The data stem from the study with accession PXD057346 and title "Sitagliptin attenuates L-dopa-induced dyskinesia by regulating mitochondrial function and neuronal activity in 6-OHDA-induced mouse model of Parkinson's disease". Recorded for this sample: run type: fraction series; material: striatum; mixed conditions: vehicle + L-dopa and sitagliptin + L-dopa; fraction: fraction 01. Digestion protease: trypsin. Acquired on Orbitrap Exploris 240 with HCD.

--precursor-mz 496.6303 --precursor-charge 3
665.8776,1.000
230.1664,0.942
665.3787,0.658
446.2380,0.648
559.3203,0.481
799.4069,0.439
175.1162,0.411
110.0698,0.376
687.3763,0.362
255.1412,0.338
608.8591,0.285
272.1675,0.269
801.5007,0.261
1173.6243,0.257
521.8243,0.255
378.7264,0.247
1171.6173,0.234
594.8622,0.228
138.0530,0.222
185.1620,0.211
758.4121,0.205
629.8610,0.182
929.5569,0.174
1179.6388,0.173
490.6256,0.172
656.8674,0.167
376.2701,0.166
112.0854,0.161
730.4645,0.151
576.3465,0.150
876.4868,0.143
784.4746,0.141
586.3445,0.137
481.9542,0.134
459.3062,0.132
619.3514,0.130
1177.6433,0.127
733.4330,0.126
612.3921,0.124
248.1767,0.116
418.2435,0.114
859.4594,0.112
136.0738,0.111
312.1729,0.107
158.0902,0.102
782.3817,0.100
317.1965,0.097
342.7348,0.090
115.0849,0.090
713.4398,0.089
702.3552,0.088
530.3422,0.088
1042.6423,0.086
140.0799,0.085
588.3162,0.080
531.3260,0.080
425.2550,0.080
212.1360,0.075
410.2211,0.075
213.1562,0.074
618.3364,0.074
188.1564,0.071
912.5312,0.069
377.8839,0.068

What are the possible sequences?
1) [TMT6plex]-SELQATK[TMT6plex]PR (99%)

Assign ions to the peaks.
cleaved tag 230.1664
b2+ 446.2380
b3+ 559.3203
y1+ 175.1162
b4+ 687.3763
y2-NH3+ 255.1412
b7++ 608.8591
y2+ 272.1675
y5+ 801.5007
y7++ 521.8243
b5+ 758.4121
y6+ 929.5569
prec-H2O+++ 490.6256
imm(R-NH3) 112.0854
y4+ 730.4645
y5-NH3+ 784.4746
y8++ 586.3445
y3-NH3+ 612.3921
a2+ 418.2435
b6+ 859.4594
y1-NH3+ 158.0902
b1+ 317.1965
y4-NH3+ 713.4398
internal-ATK[TMT6plex] 530.3422
y7+ 1042.6423
a3+ 531.3260
y6-NH3+ 912.5312

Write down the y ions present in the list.
y1, y2, y4, y5, y6, y7 and y8.

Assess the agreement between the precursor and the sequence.
By calculation the m/z is 496.6364, which means an error of -12.2 ppm.

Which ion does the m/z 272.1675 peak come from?
Assignment for m/z 272.1675: y2+, i.e. the last 2 residues (PR), charge 1+.